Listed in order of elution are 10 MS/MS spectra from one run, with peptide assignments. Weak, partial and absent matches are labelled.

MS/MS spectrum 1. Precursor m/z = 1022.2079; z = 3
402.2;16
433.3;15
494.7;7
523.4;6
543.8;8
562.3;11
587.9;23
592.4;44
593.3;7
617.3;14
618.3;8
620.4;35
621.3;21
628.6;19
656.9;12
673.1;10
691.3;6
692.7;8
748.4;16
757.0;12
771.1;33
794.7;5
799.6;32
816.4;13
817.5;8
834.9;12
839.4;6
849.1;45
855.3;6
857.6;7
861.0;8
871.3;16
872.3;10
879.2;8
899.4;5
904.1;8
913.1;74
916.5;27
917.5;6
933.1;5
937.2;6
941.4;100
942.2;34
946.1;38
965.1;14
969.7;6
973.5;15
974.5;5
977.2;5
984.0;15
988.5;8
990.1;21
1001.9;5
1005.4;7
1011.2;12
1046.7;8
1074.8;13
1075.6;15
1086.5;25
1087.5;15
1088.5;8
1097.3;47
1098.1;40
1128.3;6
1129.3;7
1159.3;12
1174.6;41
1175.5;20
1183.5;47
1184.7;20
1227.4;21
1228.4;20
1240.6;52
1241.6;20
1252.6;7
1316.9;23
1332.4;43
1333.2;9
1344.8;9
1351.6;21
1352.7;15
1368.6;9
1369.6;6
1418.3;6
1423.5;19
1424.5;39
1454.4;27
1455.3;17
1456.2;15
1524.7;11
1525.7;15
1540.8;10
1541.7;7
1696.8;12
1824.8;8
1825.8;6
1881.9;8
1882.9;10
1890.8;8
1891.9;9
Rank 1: (tmt)-GDTGAK(tmt)GEP(ox)GPVGVQGPP(ox)GPAGEEGK(tmt) - 75%
Ion assignments:
- y(2) +GK(tmt), 433.3
- y(3) +E, 562.3
- y(4) +E, 691.3
- y(5) +G, 748.4
- y(7) +PA, 916.5
- y(8) +G, 973.5
- y(9) +P(ox), 1086.5
- y(9)²⁺, 543.8
- y(10) +P, 1183.5
- y(10)²⁺, 592.4
- y(11) +G, 1240.6
- y(12) +Q, 1368.6
- y(14) +GV, 1524.7
- y(16)²⁺ +PV, 861.0
- y(18) +P(ox)G, 1890.8
- y(18)²⁺, 946.1
- y(24)²⁺, 1332.4
- b(2) +(tmt)-GD, 402.2
- b(6), 988.5
- b(6)²⁺, 494.7
- b(7)²⁺ +G, 523.4
- b(8) +E, 1174.6
- b(8)²⁺, 587.9
- b(10)²⁺ +P(ox)G, 673.1
- b(12) +PV, 1540.8
- b(12)²⁺, 771.1
- b(13)²⁺ +G, 799.6
- b(14) +V, 1696.8
- b(14)²⁺, 849.1
- b(15) +Q, 1824.8
- b(15)²⁺, 913.1
- b(16) +G, 1881.9
- b(16)²⁺, 941.4
- b(17)²⁺ +P, 990.1
- b(18)²⁺ +P(ox), 1046.7
- b(21)²⁺ +GPA, 1159.3
- b(24)²⁺ +GEE, 1316.9
- y(7)-NH3, 899.4
- y(12)-NH3, 1351.6
- y(18)-H2O²⁺, 937.2
- b(15)-H2O²⁺, 904.1
- y(7) isotope, 917.5
- y(8) isotope, 974.5
- y(9) isotope, 1087.5
- b(8) isotope, 1175.5
- y(10) isotope, 1184.7
- y(11) isotope, 1241.6
- y(12)-NH3 isotope, 1352.7
- y(12) isotope, 1369.6
- b(12) isotope, 1541.7
- b(15) isotope, 1825.8
- b(16) isotope, 1882.9
- y(18) isotope, 1891.9

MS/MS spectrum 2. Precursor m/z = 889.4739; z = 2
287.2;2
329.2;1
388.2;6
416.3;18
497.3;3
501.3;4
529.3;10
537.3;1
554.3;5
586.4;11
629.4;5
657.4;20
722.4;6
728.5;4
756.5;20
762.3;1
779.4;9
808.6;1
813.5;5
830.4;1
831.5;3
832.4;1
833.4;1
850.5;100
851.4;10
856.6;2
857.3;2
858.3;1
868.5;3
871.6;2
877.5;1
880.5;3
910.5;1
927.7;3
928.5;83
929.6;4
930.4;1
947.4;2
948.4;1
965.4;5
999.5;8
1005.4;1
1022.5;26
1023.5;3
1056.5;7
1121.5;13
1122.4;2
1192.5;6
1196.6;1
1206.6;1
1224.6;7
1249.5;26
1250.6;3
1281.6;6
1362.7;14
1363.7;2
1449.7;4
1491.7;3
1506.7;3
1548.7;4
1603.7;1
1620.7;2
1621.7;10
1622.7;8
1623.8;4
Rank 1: (tmt)-GEIGAVGN(deam)AGPAGPAGPR - 99%
Ion assignments:
- y(3) +GPR, 329.2
- y(5) +PA, 497.3
- y(6) +G, 554.3
- y(8) +PA, 722.4
- y(9) +G, 779.4
- y(10) +A, 850.5
- y(11) +N(deam), 965.4
- y(12) +G, 1022.5
- y(13) +V, 1121.5
- y(14) +A, 1192.5
- y(15) +G, 1249.5
- y(16) +I, 1362.7
- y(17) +E, 1491.7
- b(1) +(tmt)-G, 287.2
- b(2) +E, 416.3
- b(3) +I, 529.3
- b(4) +G, 586.4
- b(5) +A, 657.4
- b(6) +V, 756.5
- b(7) +G, 813.5
- b(8) +N(deam), 928.5
- b(9) +A, 999.5
- b(10) +G, 1056.5
- b(12) +PA, 1224.6
- b(13) +G, 1281.6
- b(15) +PA, 1449.7
- b(16) +G, 1506.7
- y(11)-H2O, 947.4
- b(8)-H2O, 910.5
- a(2), 388.2
- a(3), 501.3
- a(5), 629.4
- a(6), 728.5
- precursor-H2O²⁺, 880.5
- y(10) isotope, 851.4
- b(8) isotope, 929.6
- y(12) isotope, 1023.5
- y(13) isotope, 1122.4
- y(15) isotope, 1250.6
- y(16) isotope, 1363.7

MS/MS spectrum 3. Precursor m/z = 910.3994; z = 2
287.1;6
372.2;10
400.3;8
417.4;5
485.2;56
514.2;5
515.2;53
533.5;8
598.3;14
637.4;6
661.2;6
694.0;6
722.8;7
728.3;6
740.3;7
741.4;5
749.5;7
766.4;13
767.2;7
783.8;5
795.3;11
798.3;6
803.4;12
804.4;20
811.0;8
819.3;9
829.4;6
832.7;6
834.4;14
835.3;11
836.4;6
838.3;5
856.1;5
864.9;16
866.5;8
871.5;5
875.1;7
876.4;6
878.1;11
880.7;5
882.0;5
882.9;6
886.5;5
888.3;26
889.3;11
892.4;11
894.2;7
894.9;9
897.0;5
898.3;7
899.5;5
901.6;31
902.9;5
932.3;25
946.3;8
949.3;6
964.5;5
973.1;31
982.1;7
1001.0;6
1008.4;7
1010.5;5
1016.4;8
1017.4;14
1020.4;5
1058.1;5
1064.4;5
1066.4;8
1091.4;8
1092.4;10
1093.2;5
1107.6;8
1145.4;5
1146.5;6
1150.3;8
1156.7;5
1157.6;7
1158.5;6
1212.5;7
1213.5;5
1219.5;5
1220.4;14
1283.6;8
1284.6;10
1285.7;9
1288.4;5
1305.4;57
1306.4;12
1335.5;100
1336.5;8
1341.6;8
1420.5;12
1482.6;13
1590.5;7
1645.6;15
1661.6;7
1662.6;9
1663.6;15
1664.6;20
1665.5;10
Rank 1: (tmt)-GLN(deam)C(cam)EQC(cam)QDFYR - 90%; alternatively (tmt)-GLNC(cam)EQ(deam)C(cam)QDFYR - 5%
The site of the modification is ambiguous.
Ion assignments (best match):
- y(3) +FYR, 485.2
- y(5) +QD, 728.3
- y(6) +C(cam), 888.3
- y(7) +Q, 1016.4
- y(8) +E, 1145.4
- y(9) +C(cam), 1305.4
- y(10) +N(deam), 1420.5
- b(1) +(tmt)-G, 287.1
- b(2) +L, 400.3
- b(3) +N(deam), 515.2
- b(5) +C(cam)E, 804.4
- b(6) +Q, 932.3
- b(7) +C(cam), 1092.4
- b(8) +Q, 1220.4
- b(9) +D, 1335.5
- b(10) +F, 1482.6
- b(11) +Y, 1645.6
- y(9)-NH3, 1288.4
- a(2), 372.2
- a(7), 1064.4
- precursor-H2O²⁺, 901.6
- y(6) isotope, 889.3
- b(7) isotope, 1093.2
- y(9) isotope, 1306.4
- b(9) isotope, 1336.5

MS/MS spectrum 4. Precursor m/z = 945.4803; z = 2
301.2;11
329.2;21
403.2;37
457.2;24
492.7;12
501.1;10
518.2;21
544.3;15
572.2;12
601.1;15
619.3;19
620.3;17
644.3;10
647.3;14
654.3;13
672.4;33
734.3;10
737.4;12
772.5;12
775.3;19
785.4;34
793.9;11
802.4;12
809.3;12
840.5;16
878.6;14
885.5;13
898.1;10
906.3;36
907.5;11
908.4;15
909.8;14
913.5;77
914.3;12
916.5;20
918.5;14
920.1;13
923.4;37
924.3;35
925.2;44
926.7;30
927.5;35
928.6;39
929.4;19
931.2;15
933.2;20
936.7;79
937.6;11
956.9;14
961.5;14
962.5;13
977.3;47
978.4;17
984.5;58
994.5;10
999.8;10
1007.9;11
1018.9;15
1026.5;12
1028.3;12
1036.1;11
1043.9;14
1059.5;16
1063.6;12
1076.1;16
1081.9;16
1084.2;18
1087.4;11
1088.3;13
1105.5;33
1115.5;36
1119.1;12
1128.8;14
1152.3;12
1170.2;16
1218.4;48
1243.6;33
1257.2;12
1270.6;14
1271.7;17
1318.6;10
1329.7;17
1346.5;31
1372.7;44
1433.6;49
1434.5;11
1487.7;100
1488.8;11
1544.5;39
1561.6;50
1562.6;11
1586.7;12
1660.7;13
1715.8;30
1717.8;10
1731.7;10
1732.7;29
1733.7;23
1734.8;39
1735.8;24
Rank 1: (tmt)-VQSQLQAMQEN(deam)VER - 99%
Ion assignments:
- y(3) +VER, 403.2
- y(4) +N(deam), 518.2
- y(5) +E, 647.3
- y(6) +Q, 775.3
- y(7) +M, 906.3
- y(8) +A, 977.3
- y(9) +Q, 1105.5
- y(10) +L, 1218.4
- y(11) +Q, 1346.5
- y(12) +S, 1433.6
- y(13) +Q, 1561.6
- b(1) +(tmt)-V, 329.2
- b(2) +Q, 457.2
- b(3) +S, 544.3
- b(4) +Q, 672.4
- b(5) +L, 785.4
- b(6) +Q, 913.5
- b(7) +A, 984.5
- b(8) +M, 1115.5
- b(9) +Q, 1243.6
- b(10) +E, 1372.7
- b(11) +N(deam), 1487.7
- b(12) +V, 1586.7
- b(13) +E, 1715.8
- y(9)-H2O, 1087.4
- b(4)-H2O, 654.3
- a(1), 301.2
- a(4), 644.3
- a(6), 885.5
- precursor-H2O²⁺, 936.7
- y(8) isotope, 978.4
- y(12) isotope, 1434.5
- b(11) isotope, 1488.8
- y(13) isotope, 1562.6

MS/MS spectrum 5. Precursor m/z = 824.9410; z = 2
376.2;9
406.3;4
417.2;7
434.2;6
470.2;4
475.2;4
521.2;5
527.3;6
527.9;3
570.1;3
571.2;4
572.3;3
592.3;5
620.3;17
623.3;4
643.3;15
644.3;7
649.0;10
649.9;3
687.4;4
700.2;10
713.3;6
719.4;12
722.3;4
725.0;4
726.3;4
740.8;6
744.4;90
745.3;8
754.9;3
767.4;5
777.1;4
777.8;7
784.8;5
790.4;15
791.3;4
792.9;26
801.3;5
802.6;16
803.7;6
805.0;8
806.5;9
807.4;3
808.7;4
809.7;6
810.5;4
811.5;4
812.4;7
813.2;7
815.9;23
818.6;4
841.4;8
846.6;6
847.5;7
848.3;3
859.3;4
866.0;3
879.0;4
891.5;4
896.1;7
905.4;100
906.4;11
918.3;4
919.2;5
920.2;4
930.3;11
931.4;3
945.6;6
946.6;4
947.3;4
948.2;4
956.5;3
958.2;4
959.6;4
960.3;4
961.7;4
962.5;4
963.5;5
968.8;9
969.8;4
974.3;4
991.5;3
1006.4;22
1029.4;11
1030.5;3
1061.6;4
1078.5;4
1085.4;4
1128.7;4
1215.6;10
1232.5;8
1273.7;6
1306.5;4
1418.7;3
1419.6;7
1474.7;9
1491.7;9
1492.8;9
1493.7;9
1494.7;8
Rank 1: (tmt)-GFSVVADTPELQ(deam)R - 98%
Ion assignments:
- y(3) +LQ(deam)R, 417.2
- y(5) +PE, 643.3
- y(6) +T, 744.4
- y(7) +D, 859.3
- y(8) +A, 930.3
- y(9) +V, 1029.4
- y(11) +SV, 1215.6
- b(2) +(tmt)-GF, 434.2
- b(3) +S, 521.2
- b(4) +V, 620.3
- b(5) +V, 719.4
- b(6) +A, 790.4
- b(7) +D, 905.4
- b(8) +T, 1006.4
- b(10) +PE, 1232.5
- b(12) +LQ(deam), 1474.7
- y(6)-H2O, 726.3
- y(7)-H2O, 841.4
- a(4), 592.3
- precursor-H2O²⁺, 815.9
- y(5) isotope, 644.3
- y(6) isotope, 745.3
- b(6) isotope, 791.3
- b(7) isotope, 906.4
- y(8) isotope, 931.4
- y(9) isotope, 1030.5

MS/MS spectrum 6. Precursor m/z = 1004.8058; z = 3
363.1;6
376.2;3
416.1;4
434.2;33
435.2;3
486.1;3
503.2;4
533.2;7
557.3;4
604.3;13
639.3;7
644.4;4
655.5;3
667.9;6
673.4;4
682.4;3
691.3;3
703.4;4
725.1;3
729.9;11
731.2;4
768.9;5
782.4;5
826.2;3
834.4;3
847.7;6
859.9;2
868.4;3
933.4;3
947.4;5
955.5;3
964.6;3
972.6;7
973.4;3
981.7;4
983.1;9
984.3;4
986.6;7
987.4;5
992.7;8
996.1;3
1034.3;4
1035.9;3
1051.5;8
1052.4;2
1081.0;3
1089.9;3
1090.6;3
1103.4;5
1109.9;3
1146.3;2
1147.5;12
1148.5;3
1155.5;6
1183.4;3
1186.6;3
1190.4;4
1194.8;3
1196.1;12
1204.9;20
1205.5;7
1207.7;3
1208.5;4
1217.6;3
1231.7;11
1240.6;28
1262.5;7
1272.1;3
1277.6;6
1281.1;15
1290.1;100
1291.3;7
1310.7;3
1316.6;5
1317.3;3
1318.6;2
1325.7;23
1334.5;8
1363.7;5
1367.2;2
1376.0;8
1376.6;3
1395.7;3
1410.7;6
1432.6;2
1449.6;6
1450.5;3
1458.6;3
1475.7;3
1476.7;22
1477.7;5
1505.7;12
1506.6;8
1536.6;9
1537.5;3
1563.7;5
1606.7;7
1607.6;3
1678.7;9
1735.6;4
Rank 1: (tmt)-GAGAASSTDSLDTLSN(deam)GPEGC(cam)MVAVATSR - 99%
Ion assignments:
- y(3) +TSR, 363.1
- y(4) +A, 434.2
- y(5) +V, 533.2
- y(6) +A, 604.3
- y(7) +V, 703.4
- y(8) +M, 834.4
- y(10) +GC(cam), 1051.5
- y(12) +PE, 1277.6
- y(13) +G, 1334.5
- y(14) +N(deam), 1449.6
- y(15) +S, 1536.6
- y(15)²⁺, 768.9
- y(18)²⁺ +DTL, 933.4
- b(4), 486.1
- b(5) +A, 557.3
- b(6) +S, 644.4
- b(9) +STD, 947.4
- b(11) +SL, 1147.5
- b(12) +D, 1262.5
- b(14) +TL, 1476.7
- b(15) +S, 1563.7
- b(15)²⁺, 782.4
- b(16) +N(deam), 1678.7
- b(17)²⁺ +G, 868.4
- b(22)²⁺, 1155.5
- b(23)²⁺ +V, 1204.9
- b(24)²⁺ +A, 1240.6
- b(25)²⁺ +V, 1290.1
- b(26)²⁺ +A, 1325.7
- y(4)-H2O, 416.1
- b(14)-H2O²⁺, 729.9
- b(23)-H2O²⁺, 1196.1
- b(24)-H2O²⁺, 1231.7
- b(25)-H2O²⁺, 1281.1
- y(4) isotope, 435.2
- y(10) isotope, 1052.4
- b(11) isotope, 1148.5
- y(14) isotope, 1450.5
- b(14) isotope, 1477.7
- y(15) isotope, 1537.5

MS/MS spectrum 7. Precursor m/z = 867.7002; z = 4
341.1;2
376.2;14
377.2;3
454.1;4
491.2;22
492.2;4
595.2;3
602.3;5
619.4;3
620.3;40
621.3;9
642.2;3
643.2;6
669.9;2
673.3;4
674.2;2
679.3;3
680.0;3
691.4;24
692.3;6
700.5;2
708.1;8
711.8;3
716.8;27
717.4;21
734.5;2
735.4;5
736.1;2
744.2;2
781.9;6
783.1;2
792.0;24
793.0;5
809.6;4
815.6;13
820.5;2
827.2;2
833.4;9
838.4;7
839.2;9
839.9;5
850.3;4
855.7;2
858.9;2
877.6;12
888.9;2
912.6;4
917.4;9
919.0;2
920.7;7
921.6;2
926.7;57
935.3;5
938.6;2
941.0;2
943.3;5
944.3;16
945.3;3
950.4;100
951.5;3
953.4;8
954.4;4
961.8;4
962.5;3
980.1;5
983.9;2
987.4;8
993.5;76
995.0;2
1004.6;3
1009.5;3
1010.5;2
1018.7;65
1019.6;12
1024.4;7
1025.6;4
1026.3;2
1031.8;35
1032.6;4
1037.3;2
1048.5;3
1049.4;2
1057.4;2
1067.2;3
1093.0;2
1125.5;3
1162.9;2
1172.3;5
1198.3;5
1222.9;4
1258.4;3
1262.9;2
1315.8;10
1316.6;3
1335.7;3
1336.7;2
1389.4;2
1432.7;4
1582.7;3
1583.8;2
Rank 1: SHC(cam)IAEVEK(tmt)DAIPENLPPLTADFAEDK(tmt) - 99%
Ion assignments:
- y(1) +K(tmt), 376.2
- y(2) +D, 491.2
- y(3) +E, 620.3
- y(4) +A, 691.4
- y(5) +F, 838.4
- y(6) +D, 953.4
- y(7) +A, 1024.4
- y(8) +T, 1125.5
- y(10) +PL, 1335.7
- y(11) +P, 1432.7
- y(11)²⁺, 716.8
- b(12), 1582.7
- b(12)²⁺, 792.0
- b(16)²⁺, 1018.7
- b(17)²⁺ +P, 1067.2
- b(20)³⁺ +PLT, 815.6
- b(21)³⁺ +A, 839.2
- b(22)²⁺ +D, 1315.8
- b(22)³⁺, 877.6
- b(23)³⁺ +F, 926.7
- b(24)³⁺ +A, 950.4
- b(25)³⁺ +E, 993.5
- b(26)³⁺ +D, 1031.8
- y(3)-H2O, 602.3
- y(4)-H2O, 673.3
- b(21)-H2O³⁺ or b(21)-NH3³⁺, 833.4
- y(1) isotope, 377.2
- y(2) isotope, 492.2
- y(3) isotope, 621.3
- y(4)-H2O isotope, 674.2
- y(4) isotope, 692.3
- y(6) isotope, 954.4
- y(7) isotope, 1025.6
- y(10) isotope, 1336.7
- b(12) isotope, 1583.8

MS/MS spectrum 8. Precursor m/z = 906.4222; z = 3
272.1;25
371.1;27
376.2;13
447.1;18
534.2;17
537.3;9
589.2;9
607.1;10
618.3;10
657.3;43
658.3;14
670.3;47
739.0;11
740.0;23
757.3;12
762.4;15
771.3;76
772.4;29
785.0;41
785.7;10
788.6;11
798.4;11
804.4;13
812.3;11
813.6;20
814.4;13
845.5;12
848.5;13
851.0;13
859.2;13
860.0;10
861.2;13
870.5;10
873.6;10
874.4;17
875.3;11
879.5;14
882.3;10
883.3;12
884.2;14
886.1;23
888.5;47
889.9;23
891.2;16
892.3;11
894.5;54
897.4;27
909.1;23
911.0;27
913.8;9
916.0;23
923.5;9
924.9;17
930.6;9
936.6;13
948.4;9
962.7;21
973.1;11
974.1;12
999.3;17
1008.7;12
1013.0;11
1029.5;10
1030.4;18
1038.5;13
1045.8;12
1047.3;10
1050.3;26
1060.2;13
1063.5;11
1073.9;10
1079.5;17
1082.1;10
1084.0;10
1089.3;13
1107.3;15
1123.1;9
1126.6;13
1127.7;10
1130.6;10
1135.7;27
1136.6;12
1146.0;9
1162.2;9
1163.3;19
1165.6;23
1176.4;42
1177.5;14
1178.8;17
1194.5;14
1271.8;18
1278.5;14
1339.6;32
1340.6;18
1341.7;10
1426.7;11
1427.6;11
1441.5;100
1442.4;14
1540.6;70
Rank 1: (tmt)-VLM(ox)EDDDLYSC(cam)MVENPISQGR selected as M+1 - 99%
Ion assignments:
- y(4), 447.1
- y(6) +PI, 657.3
- y(7) +N, 771.3
- y(13), 1540.6
- y(20)²⁺, 1194.5
- b(3) +(tmt)-VLM(ox), 589.2
- b(6) +EDD, 948.4
- b(7) +D, 1063.5
- b(8) +L, 1176.4
- b(9) +Y, 1339.6
- b(9)²⁺, 670.3
- b(10) +S, 1426.7
- b(12)²⁺ +C(cam)M, 859.2
- b(13)²⁺ +V, 909.1
- b(15)²⁺ +EN, 1030.4
- b(20)²⁺, 1271.8
- b(11)-H2O²⁺, 785.0
- y(6) isotope, 658.3
- y(7) isotope, 772.4
- b(8) isotope, 1177.5
- b(9) isotope, 1340.6
- b(10) isotope, 1427.6

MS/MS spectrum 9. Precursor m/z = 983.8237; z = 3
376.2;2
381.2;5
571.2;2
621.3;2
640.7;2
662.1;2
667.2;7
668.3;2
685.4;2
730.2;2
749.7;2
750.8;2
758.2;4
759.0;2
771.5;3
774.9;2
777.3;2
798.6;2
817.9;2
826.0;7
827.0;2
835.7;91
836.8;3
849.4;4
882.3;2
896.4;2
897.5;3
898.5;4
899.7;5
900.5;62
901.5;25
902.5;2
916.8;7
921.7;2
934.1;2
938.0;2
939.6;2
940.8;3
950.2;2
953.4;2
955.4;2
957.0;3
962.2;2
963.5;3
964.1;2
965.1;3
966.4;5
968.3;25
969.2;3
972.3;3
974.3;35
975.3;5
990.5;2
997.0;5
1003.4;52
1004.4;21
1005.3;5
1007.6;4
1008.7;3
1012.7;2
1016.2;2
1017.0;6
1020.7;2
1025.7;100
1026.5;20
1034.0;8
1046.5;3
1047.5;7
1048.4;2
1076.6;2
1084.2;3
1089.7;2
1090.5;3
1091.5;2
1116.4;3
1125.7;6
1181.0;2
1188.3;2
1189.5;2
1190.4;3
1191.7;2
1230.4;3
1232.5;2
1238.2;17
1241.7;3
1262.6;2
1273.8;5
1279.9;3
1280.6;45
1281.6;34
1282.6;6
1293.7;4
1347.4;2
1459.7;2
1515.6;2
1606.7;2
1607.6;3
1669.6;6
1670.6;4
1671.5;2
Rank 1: (tmt)-LLDSLEPPGEPGPSTNIPEN(deam)DTVDGR - 85%
Ion assignments:
- y(9), 1003.4
- y(10) +I, 1116.4
- y(11) +N, 1230.4
- y(16), 1669.6
- y(16)²⁺, 835.7
- y(20)²⁺, 1025.7
- b(3) +(tmt)-LLD, 571.2
- b(5) +SL, 771.5
- b(6) +E, 900.5
- b(10), 1280.6
- b(17)²⁺, 974.3
- b(10)-H2O, 1262.6
- y(19)-H2O²⁺ or y(19)-NH3²⁺, 968.3
- b(6) isotope, 901.5
- y(9) isotope, 1004.4
- b(10) isotope, 1281.6
- y(16) isotope, 1670.6

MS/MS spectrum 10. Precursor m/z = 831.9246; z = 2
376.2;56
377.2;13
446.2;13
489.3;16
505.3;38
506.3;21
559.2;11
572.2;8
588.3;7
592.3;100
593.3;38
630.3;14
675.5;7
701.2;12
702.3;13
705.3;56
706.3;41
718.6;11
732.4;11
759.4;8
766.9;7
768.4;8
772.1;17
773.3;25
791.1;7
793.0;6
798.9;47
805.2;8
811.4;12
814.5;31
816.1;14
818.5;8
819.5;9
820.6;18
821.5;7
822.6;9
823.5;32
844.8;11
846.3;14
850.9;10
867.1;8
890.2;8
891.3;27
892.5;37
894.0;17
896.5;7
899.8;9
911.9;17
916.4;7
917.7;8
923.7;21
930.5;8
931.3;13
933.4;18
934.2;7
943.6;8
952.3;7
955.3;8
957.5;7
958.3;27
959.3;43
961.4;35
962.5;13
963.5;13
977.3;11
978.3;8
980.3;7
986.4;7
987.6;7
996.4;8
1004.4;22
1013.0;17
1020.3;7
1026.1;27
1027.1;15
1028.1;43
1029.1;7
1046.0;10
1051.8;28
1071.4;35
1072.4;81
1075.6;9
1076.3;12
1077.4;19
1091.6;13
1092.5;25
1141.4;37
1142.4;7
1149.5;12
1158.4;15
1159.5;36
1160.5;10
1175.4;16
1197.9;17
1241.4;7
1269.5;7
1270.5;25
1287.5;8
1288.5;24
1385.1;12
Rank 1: DVDEIEAWISEK(tmt) - 99%
Ion assignments:
- y(1) +K(tmt), 376.2
- y(2) +E, 505.3
- y(3) +S, 592.3
- y(4) +I, 705.3
- y(5) +W, 891.3
- y(6) +A, 962.5
- y(7) +E, 1091.6
- b(5), 572.2
- b(6) +E, 701.2
- b(7) +A, 772.1
- b(8) +W, 958.3
- b(9) +I, 1071.4
- b(10) +S, 1158.4
- b(11) +E, 1287.5
- b(11)-H2O, 1269.5
- y(1) isotope, 377.2
- y(3) isotope, 593.3

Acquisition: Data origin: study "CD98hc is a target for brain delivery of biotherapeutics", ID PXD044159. The origin of the sample is Homo sapiens. Cleaved with trypsin. Fragmentation was carried out by CID, with Orbitrap Fusion as the instrument. The fragment scans are low resolution (about ±0.5 m/z).